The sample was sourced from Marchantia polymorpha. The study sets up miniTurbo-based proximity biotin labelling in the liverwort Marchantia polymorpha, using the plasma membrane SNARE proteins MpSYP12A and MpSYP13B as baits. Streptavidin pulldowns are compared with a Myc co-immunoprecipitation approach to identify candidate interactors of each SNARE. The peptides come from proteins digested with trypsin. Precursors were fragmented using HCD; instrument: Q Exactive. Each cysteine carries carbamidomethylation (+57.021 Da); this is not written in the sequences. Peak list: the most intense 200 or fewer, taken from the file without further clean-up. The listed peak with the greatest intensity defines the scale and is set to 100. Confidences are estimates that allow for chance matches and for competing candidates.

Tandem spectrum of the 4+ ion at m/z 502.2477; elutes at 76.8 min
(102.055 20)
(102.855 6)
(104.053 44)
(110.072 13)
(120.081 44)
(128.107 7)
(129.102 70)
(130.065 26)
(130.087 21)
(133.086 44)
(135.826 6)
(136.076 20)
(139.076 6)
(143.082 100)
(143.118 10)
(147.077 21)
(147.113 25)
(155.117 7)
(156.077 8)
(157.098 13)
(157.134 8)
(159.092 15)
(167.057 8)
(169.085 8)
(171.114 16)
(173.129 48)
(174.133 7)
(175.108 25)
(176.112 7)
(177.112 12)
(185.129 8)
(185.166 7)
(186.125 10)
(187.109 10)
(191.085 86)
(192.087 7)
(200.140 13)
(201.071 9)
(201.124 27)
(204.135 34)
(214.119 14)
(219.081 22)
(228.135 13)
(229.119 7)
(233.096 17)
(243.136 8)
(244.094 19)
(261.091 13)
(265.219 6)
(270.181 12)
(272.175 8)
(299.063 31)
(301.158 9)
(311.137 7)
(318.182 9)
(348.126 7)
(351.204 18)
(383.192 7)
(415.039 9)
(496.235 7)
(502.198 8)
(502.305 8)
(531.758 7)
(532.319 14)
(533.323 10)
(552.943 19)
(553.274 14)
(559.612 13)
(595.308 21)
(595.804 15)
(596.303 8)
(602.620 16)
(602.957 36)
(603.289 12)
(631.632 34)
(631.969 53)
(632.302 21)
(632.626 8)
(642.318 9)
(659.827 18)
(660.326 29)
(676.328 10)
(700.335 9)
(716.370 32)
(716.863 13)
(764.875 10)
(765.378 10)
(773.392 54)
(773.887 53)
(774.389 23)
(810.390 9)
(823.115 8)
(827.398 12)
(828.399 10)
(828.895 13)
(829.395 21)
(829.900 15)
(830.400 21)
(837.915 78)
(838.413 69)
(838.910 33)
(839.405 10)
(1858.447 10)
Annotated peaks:
y1: 147.113
y2: 204.135
y3: 351.204
y9++: 595.308
y10++: 659.827
y11++: 716.370
y12++: 773.392
y13++: 837.915
y14+++: 602.620
y15+++: 631.632
b2: 201.124
y1-H2O: 129.102
y1-NH3: 130.087
y2-H2O: 186.125
y2-NH3: 187.109
y12-NH3++: 764.875
y13-NH3++: 829.395
a2: 173.129
int. SME: 348.126
immonium E: 102.055
immonium M: 104.053
immonium F: 120.081
immonium Y: 136.076
a2 iso1: 174.133
y9++ iso1: 595.804
y9++ iso2: 596.303
y15+++ iso1: 631.969
y15+++ iso2: 632.302
y10++ iso1: 660.326
y12-NH3++ iso1: 765.378
y12++ iso1: 773.887
y12++ iso2: 774.389
y13-NH3++ iso1: 829.900
y13-NH3++ iso2: 830.400
y13++ iso1: 838.413
y13++ iso2: 838.910
y13++ iso3: 839.405
Suggested sequence: LSMENLEKERDFYFGK
Confidence: 99%
Modified residues: none
Molecular formula: C90H136N22O28S
Intensity explained: 52%
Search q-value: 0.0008